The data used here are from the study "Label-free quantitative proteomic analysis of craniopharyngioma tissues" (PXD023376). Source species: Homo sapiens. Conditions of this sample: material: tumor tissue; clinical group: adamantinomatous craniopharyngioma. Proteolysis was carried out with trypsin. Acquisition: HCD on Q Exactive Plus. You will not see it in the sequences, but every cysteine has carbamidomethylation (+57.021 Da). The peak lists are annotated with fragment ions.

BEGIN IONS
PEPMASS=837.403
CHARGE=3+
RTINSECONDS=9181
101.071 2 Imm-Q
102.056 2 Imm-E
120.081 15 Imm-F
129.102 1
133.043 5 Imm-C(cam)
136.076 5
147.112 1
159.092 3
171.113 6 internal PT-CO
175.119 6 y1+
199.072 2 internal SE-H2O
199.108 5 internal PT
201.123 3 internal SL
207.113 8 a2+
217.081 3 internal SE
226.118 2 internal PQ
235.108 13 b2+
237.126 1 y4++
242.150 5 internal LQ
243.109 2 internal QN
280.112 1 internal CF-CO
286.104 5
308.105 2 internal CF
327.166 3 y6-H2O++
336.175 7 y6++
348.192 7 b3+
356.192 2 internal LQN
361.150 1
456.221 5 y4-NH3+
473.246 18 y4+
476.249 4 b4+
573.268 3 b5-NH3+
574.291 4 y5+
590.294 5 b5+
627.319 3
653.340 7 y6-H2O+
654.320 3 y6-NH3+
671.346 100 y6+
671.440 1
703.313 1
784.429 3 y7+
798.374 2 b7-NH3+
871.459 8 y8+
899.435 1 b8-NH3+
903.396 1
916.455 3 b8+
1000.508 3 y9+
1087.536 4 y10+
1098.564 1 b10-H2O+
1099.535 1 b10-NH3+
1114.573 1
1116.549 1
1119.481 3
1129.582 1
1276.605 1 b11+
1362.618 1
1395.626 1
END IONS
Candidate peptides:
1. SFLQNPQTSLCFSESIPTPSNR (confidence 99%)
Modifications: only the fixed ones
Formula: C108H168N30O37S
Backbone bonds with an ion: 14 of 21
Measured neutral mass: 2509.187 Da
Stretches of unproven order: S1-F2, P6-T8, S9-C11, P19-N21